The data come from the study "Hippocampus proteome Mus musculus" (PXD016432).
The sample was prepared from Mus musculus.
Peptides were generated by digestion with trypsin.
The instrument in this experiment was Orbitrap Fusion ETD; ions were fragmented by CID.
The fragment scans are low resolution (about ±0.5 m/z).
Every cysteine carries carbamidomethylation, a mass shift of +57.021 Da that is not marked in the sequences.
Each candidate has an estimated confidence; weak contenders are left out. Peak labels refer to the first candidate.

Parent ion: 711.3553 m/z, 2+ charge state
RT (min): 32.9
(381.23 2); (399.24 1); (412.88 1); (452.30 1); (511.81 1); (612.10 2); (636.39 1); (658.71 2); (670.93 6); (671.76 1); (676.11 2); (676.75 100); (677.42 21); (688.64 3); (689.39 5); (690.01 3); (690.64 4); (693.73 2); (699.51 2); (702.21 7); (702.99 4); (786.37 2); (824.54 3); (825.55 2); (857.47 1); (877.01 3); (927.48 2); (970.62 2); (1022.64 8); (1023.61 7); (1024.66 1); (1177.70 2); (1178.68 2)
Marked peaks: none made
Possible peptides:
1) [+43.0058]-HSAILASPNPDEK, 0.35
Neutral mass: 1420.696 Da